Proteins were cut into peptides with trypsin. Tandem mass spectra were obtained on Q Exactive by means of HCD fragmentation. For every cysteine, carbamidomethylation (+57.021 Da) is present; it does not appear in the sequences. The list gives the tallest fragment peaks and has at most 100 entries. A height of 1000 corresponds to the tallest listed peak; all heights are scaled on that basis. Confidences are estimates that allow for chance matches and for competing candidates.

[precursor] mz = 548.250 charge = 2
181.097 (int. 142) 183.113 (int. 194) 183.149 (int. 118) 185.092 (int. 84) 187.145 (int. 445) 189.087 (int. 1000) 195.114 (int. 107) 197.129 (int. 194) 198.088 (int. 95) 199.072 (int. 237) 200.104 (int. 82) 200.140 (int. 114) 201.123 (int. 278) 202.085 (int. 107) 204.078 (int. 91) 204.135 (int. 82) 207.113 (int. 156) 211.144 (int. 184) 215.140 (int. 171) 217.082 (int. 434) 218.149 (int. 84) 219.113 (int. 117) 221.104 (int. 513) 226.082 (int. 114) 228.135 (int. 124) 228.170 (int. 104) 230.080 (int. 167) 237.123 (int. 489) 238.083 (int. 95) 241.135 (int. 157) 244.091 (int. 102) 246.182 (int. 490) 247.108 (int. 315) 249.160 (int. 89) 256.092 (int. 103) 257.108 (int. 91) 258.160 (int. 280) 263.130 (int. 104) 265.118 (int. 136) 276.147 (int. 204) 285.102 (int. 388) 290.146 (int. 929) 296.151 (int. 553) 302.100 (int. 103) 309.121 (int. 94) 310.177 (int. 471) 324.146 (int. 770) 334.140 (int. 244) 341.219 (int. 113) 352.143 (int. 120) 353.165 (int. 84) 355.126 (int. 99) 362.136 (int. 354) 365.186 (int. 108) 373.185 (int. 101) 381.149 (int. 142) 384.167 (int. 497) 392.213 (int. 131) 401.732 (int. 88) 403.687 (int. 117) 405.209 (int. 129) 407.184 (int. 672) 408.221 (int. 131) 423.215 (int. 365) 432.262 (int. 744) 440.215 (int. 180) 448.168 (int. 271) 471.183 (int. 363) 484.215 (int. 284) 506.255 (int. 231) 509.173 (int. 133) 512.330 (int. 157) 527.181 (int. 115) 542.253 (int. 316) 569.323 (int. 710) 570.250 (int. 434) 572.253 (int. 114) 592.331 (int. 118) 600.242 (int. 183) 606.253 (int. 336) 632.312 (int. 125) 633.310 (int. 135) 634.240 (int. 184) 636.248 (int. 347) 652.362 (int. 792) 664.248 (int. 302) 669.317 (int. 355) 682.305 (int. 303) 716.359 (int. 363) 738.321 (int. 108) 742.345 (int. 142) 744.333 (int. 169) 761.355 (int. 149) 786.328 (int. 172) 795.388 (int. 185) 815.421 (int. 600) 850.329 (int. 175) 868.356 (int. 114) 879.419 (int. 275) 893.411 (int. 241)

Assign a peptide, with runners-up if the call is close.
{"DTYM(+15.99)HWVK": "99%"}

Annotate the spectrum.
246.182	y2 +VK
432.262	y3 +W
569.323	y4 +H
716.359	y5 +M(+15.99)
879.419	y6 +Y
440.215	y6²⁺
217.082	b2 +DT
527.181	b4 +YM(+15.99)
664.248	b5 +H
850.329	b6 +W
228.170	y2-H2O
652.362	y5-CH4SO
815.421	y6-CH4SO
199.072	b2-H2O
362.136	b3-H2O
509.173	b4-H2O
600.242	b5-CH4SO
786.328	b6-CH4SO
189.087	a2
636.248	a5
423.215	internal-HWV
448.168	internal-YM(+15.99)H
471.183	internal-M(+15.99)HW
570.250	internal-M(+15.99)HWV

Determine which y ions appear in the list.
y2, y3, y4, y5 and y6.